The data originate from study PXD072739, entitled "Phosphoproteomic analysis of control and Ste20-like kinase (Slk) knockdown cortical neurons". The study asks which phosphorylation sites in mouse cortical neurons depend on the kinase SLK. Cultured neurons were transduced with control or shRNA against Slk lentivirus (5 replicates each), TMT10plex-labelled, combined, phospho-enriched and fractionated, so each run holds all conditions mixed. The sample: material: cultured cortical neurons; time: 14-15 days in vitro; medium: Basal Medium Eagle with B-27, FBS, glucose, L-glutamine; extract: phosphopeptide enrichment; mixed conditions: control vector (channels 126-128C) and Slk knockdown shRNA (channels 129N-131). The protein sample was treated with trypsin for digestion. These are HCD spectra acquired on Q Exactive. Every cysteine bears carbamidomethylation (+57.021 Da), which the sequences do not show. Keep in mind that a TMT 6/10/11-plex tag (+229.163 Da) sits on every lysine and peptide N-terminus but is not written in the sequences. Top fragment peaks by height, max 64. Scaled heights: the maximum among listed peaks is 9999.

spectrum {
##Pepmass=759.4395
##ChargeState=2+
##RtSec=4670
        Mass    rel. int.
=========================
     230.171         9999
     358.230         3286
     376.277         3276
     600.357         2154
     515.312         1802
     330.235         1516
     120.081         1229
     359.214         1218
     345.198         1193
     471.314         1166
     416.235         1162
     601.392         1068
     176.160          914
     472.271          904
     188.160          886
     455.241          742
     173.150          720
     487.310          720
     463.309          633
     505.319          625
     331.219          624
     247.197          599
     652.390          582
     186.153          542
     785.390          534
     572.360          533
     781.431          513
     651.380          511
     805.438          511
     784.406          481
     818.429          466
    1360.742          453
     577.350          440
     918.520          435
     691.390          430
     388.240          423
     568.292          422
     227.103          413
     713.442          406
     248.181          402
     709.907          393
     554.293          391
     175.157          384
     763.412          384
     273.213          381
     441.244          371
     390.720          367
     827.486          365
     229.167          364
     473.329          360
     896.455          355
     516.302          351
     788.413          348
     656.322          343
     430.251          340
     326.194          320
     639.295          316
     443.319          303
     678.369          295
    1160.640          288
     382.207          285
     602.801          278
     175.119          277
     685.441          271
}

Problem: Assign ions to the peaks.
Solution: 230.171 is intact tag, 330.235 is a1, 358.230 is b1, 376.277 is y1, 443.319 is a2, 463.309 is y2, 471.314 is b2, 572.360 is a3, 577.350 is y3, 600.357 is b3, 685.441 is a4, 691.390 is y4, 713.442 is b4, 788.413 is y5-NH3, 805.438 is y5, 827.486 is b5, 918.520 is y6, 1160.640 is y8

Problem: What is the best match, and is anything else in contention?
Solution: QLEINNNSK - 0.99

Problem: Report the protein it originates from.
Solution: Cortactin-binding protein 2 (Cttnbp2, B9EJA2), residues 1623 to 1631; number of other genes with the same peptide: 1.